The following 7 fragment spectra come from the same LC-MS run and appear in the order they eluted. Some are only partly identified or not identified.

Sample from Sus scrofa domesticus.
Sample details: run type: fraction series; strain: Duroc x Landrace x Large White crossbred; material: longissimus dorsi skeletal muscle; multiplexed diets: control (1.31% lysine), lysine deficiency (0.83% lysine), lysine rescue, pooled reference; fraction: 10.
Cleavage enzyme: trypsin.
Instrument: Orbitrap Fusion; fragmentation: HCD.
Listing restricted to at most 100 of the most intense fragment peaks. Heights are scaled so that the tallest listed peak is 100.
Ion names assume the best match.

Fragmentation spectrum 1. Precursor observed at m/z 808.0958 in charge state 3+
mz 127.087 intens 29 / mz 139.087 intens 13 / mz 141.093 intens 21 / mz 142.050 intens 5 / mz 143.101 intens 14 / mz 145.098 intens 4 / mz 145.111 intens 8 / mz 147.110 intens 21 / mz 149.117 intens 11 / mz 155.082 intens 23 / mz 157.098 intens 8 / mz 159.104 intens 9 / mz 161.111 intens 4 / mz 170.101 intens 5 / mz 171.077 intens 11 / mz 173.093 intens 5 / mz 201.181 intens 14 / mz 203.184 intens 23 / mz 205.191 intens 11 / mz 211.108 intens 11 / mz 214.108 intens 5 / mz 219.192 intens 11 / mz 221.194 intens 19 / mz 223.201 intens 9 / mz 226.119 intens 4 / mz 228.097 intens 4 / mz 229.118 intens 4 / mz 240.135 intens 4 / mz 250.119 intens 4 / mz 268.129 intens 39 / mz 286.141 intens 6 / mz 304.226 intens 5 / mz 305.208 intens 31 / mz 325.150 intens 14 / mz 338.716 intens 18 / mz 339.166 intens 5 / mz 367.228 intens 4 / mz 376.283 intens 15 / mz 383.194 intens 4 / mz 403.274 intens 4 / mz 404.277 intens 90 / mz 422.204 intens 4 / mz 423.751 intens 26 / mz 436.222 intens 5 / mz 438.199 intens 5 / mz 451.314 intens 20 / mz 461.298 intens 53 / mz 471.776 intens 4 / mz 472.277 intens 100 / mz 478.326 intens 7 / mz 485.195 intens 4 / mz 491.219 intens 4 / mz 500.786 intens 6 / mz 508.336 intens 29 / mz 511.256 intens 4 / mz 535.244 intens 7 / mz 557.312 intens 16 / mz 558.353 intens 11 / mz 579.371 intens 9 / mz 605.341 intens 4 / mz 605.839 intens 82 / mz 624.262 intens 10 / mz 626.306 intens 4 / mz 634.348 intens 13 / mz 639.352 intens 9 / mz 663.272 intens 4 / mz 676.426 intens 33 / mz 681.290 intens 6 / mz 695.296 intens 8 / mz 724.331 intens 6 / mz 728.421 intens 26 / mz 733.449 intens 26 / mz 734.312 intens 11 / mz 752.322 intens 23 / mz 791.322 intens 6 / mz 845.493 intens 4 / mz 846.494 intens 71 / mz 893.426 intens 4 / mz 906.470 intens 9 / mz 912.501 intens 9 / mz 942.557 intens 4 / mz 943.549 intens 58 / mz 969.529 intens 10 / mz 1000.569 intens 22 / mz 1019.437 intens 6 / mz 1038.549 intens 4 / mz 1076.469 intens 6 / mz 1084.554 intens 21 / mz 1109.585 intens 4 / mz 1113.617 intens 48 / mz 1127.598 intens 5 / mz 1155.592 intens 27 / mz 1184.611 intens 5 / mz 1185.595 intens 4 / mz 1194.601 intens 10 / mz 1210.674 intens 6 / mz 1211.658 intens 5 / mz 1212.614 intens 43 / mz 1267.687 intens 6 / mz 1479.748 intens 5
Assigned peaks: y(1) +K[+304.2054] = 451.314, y(2) +G = 508.336, y(3) +A = 579.371, y(4) +P = 676.426, y(4)^2+ = 338.716, y(5) +G = 733.449, y(5)^2+ = 367.228, y(6) +P[+15.9949] = 846.494, y(6)^2+ = 423.751, y(7)-NH3 = 942.557, y(7)-NH3^2+ = 471.776, b(10)-H2O = 1194.601, GPA internal = 226.119, P[+15.9949]GP internal = 268.129, DIG internal = 286.141, P[+15.9949]GPA internal = 339.166
What it could be:
1. [+304.2054]-GDIGPC[+57.0215]GPPGPPGIP[+15.9949]GPAGK[+304.2054] (tentative)

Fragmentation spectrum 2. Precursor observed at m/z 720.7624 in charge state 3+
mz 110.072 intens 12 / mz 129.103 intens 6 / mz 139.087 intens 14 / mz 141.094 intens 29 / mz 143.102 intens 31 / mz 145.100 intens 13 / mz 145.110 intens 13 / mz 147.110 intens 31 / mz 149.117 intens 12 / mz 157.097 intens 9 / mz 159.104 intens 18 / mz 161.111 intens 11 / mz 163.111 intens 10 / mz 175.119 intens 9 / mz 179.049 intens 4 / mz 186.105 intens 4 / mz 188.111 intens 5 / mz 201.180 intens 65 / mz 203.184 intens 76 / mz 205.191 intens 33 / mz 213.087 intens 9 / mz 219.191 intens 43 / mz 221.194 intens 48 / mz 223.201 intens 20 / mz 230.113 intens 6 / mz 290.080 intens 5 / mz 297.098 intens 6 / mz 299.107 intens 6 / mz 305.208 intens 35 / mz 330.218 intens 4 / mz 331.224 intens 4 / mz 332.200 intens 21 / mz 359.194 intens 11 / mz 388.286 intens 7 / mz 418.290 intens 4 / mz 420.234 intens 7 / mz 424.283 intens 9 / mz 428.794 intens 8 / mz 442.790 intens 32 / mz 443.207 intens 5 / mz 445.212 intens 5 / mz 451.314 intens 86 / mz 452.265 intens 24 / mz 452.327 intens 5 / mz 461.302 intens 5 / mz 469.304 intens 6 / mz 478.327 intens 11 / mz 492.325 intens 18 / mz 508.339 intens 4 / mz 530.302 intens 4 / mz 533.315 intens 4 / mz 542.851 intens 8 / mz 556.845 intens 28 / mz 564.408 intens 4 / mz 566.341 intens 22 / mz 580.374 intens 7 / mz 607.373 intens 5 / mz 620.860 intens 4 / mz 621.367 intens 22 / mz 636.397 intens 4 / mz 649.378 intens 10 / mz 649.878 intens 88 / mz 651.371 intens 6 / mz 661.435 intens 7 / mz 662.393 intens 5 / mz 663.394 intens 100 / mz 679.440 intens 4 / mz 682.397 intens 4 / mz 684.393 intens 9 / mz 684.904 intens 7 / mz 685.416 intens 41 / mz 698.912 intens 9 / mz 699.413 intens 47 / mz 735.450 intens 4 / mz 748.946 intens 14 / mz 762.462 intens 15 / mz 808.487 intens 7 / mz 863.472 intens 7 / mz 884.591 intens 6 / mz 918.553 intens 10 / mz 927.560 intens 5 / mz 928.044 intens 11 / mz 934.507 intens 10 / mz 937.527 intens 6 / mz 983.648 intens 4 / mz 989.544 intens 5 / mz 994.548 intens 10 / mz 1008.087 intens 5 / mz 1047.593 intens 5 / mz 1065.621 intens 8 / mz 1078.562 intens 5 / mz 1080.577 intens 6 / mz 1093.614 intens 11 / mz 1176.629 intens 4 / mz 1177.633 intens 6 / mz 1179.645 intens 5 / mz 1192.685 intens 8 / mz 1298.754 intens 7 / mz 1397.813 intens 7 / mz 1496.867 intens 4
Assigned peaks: y(1) +K[+304.2054] = 451.314, y(2) +D = 566.341, y(3) +P = 663.394, y(3)^2+ = 332.200, y(4) +V = 762.462, y(6) +GV = 918.553, y(7) +E = 1047.593, y(8) +E = 1176.629, b(2)^2+ +[+304.2054]-FK[+304.2054] = 442.790, b(3) +V = 983.648, b(3)^2+ = 492.325, b(4)^2+ +E = 556.845, b(5)^2+ +E = 621.367, b(6) +G = 1298.754, b(6)^2+ = 649.878, b(7) +V = 1397.813, b(7)^2+ = 699.413, b(8) +V = 1496.867, b(8)^2+ = 748.946, a(1) = 424.283, y(8) isotope = 1177.633
What it could be:
1. [+304.2054]-FK[+304.2054]VEEGVVPDK[+304.2054] picked at isotope +1 (firm)
Matched intensity: 37%; Order taken from the database: F1-K2

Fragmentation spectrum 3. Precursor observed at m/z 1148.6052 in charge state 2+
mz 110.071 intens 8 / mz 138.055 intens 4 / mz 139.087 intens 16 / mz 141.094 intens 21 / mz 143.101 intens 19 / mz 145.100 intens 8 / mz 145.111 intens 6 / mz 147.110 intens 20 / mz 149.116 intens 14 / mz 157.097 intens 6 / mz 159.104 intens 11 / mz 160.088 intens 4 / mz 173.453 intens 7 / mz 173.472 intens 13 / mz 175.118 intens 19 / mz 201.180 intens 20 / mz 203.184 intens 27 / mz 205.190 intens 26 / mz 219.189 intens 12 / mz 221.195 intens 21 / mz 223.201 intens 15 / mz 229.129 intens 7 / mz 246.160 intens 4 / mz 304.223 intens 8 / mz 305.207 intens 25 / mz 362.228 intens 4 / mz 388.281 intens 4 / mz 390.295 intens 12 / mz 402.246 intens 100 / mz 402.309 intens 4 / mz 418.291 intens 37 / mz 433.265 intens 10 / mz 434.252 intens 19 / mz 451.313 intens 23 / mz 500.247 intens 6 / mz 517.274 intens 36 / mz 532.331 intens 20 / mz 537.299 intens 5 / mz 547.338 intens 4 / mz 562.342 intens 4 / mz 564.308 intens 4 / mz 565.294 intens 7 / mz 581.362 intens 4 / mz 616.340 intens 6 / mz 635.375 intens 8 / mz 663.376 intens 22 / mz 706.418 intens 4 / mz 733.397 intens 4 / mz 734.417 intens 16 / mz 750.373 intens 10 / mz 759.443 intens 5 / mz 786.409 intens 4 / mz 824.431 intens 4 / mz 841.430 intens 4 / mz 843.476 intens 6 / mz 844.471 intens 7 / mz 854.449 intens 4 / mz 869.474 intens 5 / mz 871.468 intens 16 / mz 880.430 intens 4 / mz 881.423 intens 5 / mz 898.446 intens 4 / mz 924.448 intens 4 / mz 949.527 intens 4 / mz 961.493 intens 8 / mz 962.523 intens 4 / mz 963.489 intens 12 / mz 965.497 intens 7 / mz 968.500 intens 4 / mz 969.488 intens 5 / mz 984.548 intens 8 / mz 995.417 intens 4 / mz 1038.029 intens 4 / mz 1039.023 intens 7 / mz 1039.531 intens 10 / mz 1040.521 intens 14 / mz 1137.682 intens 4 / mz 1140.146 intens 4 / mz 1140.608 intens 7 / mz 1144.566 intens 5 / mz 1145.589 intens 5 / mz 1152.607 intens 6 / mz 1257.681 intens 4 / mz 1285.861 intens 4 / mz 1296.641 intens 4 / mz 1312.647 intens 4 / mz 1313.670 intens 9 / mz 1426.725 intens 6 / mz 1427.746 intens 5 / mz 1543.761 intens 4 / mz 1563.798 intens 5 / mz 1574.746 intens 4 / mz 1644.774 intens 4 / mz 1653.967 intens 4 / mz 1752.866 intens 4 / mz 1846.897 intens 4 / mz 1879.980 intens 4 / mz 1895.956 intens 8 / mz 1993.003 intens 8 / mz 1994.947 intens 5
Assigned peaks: y(1) +R = 175.118, y(2) +A = 246.160, y(4) +GV = 402.246, y(5) +N[+0.9840] = 517.274, y(6) +V = 616.340, y(8) +HA = 824.431, y(10) +GS = 968.500, y(11) +A = 1039.531, y(12) +I = 1152.607, y(13) +C[+57.0215] = 1312.647, b(1) +[+304.2054]-I = 418.291, b(2) +N = 532.331, b(3) +M = 663.376, b(4) +A = 734.417, b(5) +H = 871.468, b(6) +L = 984.548, b(8) +C[+57.0215]I = 1257.681, y(2)-NH3 = 229.129, y(5)-NH3 = 500.247, b(5)-NH3 = 854.449, a(1) = 390.295, a(3) = 635.375, a(4) = 706.418, a(5) = 843.476, imm. H = 110.071
What it could be:
1. [+304.2054]-INMAHLC[+57.0215]IAGSHAVN[+0.9840]GVAR (firm)
Precursor error: +3.3 ppm; Matched intensity: 37%; Order taken from the database: G10-S11, H12-A13, G16-V17

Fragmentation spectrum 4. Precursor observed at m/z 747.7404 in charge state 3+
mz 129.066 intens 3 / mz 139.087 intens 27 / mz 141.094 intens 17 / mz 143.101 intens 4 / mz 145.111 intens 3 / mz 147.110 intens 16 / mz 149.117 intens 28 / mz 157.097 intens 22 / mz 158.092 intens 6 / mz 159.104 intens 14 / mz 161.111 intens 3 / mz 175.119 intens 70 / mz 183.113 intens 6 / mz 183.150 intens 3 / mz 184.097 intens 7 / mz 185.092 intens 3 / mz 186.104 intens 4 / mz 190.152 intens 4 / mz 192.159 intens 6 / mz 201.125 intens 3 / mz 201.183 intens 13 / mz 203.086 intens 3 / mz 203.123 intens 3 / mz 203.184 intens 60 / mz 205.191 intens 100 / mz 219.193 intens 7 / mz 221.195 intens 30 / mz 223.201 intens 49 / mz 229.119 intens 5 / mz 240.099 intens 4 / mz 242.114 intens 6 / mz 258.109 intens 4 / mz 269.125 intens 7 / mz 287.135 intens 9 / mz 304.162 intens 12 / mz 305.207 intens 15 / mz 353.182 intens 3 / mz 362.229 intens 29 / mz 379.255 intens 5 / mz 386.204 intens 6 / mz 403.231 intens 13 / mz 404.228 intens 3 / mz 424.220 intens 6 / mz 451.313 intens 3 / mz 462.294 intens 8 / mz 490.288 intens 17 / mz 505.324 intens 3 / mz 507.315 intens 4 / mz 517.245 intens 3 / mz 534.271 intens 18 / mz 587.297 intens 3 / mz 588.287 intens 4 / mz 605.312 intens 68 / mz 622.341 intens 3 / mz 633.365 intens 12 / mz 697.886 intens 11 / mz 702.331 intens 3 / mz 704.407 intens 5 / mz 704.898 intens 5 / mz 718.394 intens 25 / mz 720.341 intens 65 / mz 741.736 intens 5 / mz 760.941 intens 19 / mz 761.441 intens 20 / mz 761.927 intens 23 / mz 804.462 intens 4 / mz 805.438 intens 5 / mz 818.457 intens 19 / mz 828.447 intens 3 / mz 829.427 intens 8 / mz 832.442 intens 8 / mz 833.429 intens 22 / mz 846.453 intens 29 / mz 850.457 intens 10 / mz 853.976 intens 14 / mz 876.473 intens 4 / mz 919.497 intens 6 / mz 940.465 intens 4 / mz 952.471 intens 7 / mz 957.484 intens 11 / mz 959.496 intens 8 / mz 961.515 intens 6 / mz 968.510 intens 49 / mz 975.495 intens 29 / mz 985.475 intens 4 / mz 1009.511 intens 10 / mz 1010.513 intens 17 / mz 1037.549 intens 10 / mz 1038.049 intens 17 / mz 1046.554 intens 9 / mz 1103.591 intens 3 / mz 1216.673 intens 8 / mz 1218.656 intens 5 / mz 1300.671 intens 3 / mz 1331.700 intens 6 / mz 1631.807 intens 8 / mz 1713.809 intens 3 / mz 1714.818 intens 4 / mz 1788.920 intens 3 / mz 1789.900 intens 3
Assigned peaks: y(1) +R = 175.119, y(2) +E = 304.162, y(3) +V = 403.231, y(4) +M = 534.271, y(6) +LA = 718.394, y(7) +Q = 846.453, y(8) +E = 975.495, y(9)^2+ +K[+304.2054] = 704.407, y(10)^2+ +L = 760.941, b(1) +[+304.2054]-G = 362.229, b(2) +Q = 490.288, b(3) +D = 605.312, b(4) +D = 720.341, b(5) +L = 833.429, b(6)^2+ +K[+304.2054] = 633.365, b(7)^2+ +E = 697.886, b(8)^2+ +Q = 761.927, b(9)^2+ +L = 818.457, b(10)^2+ +A = 853.976, b(11)^2+ +M = 919.497, y(1)-NH3 = 158.092, y(2)-NH3 = 287.135, y(3)-NH3 = 386.204, y(4)-NH3 = 517.245, y(5)-H2O = 587.297, y(7)-H2O = 828.447, y(7)-NH3 = 829.427, y(8)-H2O = 957.484, b(3)-NH3 = 588.287, b(4)-H2O = 702.331, a(2) = 462.294, a(5) = 805.438, parent-NH3^3+ = 741.736, DL-CO internal = 201.125, AM internal = 203.086, DL internal = 229.119, EQ-H2O internal = 240.099, EQ internal = 258.109, y(10)^2+ isotope = 761.441
What it could be:
1. [+304.2054]-GQDDLK[+304.2054]EQLAMVER picked at isotope +1 (firm)
Matched intensity: 47%; Order taken from the database: none

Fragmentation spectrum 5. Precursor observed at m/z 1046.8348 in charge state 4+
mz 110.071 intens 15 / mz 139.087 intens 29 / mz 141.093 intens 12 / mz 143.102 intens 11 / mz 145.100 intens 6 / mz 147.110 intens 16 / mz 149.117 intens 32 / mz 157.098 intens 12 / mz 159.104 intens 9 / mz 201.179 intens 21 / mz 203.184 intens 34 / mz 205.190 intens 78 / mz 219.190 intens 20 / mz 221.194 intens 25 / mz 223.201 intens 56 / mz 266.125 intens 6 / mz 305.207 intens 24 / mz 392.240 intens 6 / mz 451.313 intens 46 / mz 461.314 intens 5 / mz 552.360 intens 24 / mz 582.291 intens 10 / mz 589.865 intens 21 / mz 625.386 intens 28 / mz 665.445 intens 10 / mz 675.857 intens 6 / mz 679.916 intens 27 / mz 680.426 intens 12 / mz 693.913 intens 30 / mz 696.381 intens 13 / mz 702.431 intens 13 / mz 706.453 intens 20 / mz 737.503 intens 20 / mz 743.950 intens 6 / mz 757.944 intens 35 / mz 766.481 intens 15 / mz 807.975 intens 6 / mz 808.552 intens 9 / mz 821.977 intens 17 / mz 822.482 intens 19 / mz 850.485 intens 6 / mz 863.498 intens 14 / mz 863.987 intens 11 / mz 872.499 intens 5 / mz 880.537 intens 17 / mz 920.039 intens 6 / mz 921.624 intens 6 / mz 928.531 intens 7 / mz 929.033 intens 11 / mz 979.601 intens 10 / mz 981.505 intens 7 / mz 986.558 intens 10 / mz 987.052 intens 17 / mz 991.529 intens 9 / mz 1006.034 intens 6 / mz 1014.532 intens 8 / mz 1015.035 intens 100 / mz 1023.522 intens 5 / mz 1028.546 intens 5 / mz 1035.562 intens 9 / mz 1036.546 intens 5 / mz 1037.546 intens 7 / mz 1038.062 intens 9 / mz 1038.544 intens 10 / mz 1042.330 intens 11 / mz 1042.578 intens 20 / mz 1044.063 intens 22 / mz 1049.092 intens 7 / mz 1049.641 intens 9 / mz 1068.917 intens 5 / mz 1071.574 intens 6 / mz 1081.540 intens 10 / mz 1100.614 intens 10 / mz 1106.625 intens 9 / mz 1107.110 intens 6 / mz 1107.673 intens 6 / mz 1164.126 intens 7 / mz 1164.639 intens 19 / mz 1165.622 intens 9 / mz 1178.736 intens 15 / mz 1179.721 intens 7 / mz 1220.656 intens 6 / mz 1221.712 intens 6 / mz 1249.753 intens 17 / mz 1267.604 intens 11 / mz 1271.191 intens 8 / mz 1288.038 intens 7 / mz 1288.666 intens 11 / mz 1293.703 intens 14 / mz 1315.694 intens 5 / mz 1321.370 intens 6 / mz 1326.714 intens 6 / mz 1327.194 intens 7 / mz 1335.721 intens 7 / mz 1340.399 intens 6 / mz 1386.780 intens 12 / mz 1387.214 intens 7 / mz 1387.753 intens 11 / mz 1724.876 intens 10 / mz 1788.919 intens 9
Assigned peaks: y(1) +K[+304.2054] = 451.313, y(2) +T = 552.360, y(3) +L = 665.445, y(4) +T = 766.481, y(5) +N = 880.537, y(6) +V = 979.601, y(7)^2+ +K[+304.2054] = 706.453, y(11)^2+ = 928.531, y(13)^2+ +LQ = 1049.092, y(14)^2+ +D = 1106.625, y(15)^2+ +D = 1164.126, y(16)^2+ +L = 1220.656, y(17)^2+ +T = 1271.191, b(1) +[+304.2054]-K[+304.2054] = 737.503, b(2) +A = 808.552, b(3) +L = 921.624, b(3)^2+ = 461.314, b(5) +QE = 1178.736, b(5)^2+ = 589.865, b(6) +A = 1249.753, b(6)^2+ = 625.386, b(7)^2+ +H = 693.913, b(8)^2+ +Q = 757.944, b(9)^2+ +Q = 821.977, b(10)^2+ +T = 872.499, b(11)^2+ +L = 929.033, b(12)^2+ +D = 986.558, b(13)^2+ +D = 1044.063, b(13)^3+ = 696.381, b(14)^2+ +L = 1100.614, b(15)^2+ +Q = 1164.639, b(20)^3+ = 1068.917, y(5)-NH3 = 863.498, y(18)-NH3^2+ = 1326.714, b(10)-NH3^2+ = 863.987, b(11)-H2O^2+ = 920.039, b(13)-NH3^2+ = 1035.562, parent-NH3^4+ = 1042.330, imm. H = 110.071, b(9)^2+ isotope = 822.482, b(12)^2+ isotope = 987.052, parent-NH3^4+ isotope = 1042.578
What it could be:
1. [+304.2054]-K[+304.2054]ALQEAHQQTLDDLQAEEDK[+304.2054]VNTLTK[+304.2054] picked at isotope +1 (firm)
Matched intensity: 42%; Order taken from the database: Q4-E5, A16-D19

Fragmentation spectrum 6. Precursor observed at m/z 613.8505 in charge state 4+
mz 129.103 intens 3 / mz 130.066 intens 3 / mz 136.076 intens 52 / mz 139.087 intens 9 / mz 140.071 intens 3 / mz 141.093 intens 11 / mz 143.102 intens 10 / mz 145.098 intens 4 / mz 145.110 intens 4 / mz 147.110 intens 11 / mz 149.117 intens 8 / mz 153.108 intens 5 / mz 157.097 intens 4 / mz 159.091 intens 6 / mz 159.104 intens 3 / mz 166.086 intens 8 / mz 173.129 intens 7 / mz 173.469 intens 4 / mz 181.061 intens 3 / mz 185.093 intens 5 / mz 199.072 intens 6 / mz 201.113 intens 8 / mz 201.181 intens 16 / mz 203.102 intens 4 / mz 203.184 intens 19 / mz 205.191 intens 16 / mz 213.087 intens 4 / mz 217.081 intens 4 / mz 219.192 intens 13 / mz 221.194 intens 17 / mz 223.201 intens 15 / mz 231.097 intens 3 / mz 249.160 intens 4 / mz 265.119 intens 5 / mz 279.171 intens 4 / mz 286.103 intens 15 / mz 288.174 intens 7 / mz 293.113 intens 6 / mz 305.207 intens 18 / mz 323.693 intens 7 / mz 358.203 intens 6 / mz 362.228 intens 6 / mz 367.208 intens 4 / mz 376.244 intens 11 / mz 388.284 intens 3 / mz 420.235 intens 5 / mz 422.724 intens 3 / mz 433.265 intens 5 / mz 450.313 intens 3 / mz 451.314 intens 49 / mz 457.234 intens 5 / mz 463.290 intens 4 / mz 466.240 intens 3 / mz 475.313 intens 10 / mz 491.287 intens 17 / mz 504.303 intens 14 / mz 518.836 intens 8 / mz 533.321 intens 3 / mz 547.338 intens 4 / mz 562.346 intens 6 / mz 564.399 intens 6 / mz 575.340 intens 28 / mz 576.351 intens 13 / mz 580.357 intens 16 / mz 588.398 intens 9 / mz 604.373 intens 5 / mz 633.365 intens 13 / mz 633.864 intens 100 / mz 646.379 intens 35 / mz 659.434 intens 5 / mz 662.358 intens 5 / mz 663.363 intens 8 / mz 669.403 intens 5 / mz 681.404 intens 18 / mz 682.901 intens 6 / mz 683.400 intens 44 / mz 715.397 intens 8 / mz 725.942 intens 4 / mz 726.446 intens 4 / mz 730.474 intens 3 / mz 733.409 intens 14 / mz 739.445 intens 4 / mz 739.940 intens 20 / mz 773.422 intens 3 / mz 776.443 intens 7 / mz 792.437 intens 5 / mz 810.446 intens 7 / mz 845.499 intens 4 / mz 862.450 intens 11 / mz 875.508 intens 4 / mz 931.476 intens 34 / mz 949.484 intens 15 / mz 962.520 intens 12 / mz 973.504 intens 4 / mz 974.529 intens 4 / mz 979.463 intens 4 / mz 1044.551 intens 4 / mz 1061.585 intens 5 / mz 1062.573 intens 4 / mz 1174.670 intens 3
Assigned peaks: y(1) +K[+304.2054] = 451.314, y(2) +E = 580.357, y(3) +T = 681.404, y(4) +E = 810.446, y(5) +Y = 973.504, b(1) +[+304.2054]-W = 491.287, b(2) +L = 604.373, b(3)^2+ +K[+304.2054] = 518.836, b(4)^2+ +D = 576.351, b(5)^2+ +D = 633.864, b(6)^2+ +V = 683.400, b(7)^2+ +L = 739.940, y(2)-H2O = 562.346, y(4)-H2O = 792.437, a(1) = 463.290, LK[+304.2054]DD internal = 776.443, imm. Y = 136.076, imm. W = 159.091
What it could be:
1. [+304.2054]-WLK[+304.2054]DDVLYETEK[+304.2054] picked at isotope +1 (firm)
Matched intensity: 37%; Order taken from the database: none

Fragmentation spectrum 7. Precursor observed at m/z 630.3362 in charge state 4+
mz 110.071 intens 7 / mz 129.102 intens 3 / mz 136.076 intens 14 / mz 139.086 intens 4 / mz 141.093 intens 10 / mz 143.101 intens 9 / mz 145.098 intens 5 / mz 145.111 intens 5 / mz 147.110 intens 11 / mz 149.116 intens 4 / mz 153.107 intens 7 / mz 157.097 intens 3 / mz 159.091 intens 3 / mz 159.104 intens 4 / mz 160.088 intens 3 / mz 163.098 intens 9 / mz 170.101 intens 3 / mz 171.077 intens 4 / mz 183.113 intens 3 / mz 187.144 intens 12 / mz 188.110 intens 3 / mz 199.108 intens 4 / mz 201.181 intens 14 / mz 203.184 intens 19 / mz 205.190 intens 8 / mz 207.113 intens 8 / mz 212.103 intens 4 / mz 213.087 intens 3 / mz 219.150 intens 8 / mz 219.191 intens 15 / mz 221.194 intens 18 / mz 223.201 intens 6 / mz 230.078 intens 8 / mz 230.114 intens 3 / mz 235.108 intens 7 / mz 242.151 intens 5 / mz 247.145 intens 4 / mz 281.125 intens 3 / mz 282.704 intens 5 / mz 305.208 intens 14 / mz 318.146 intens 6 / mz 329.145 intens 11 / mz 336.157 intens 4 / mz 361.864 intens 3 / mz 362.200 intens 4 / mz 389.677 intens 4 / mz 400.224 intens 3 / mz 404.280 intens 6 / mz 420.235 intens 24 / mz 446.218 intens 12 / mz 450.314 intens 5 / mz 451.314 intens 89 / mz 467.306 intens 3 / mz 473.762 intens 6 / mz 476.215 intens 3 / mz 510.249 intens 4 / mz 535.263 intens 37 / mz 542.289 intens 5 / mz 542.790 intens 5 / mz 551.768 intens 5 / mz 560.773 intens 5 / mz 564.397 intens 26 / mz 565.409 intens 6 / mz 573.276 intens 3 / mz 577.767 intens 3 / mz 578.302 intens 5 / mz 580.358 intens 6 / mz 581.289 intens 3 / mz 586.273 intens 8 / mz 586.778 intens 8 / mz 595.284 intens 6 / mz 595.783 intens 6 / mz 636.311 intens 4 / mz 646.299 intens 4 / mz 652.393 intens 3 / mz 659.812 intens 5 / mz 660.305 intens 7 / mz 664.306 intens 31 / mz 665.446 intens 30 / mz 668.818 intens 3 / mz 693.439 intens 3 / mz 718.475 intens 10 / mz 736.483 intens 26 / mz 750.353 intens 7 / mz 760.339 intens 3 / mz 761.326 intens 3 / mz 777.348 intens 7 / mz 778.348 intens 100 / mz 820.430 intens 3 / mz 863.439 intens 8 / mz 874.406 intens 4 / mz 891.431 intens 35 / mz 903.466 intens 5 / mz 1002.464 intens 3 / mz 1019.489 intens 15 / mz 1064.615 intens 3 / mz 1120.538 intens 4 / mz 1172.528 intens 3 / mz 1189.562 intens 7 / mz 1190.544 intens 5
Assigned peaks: y(1) +K[+304.2054] = 451.314, y(2) +L = 564.397, y(2)^2+ = 282.704, y(3) +T = 665.446, y(4) +A = 736.483, y(7) +DNV = 1064.615, b(1) +[+304.2054]-D = 420.235, b(2) +D = 535.263, b(3) +E = 664.306, b(4) +N = 778.348, b(5) +L = 891.431, b(6) +Q = 1019.489, b(7) +T = 1120.538, y(4)-H2O = 718.475, b(3)-H2O = 646.299, b(4)-H2O = 760.339, b(4)-NH3 = 761.326, b(5)-NH3 = 874.406, b(6)-NH3 = 1002.464, b(8)-H2O = 1189.562, b(8)-NH3 = 1190.544, a(3) = 636.311, a(4) = 750.353, a(5) = 863.439, SF-CO internal = 207.113, QT-H2O internal = 212.103, FV-CO internal = 219.150, DN internal = 230.078, QT internal = 230.114, SF internal = 235.108, FV internal = 247.145, VDN internal = 329.145, FVDN internal = 476.215
What it could be:
1. [+304.2054]-DDENLQTSFVDNVATLK[+304.2054] picked at isotope +1 (firm)
Matched intensity: 57%; Order taken from the database: S8-V10, D11-V13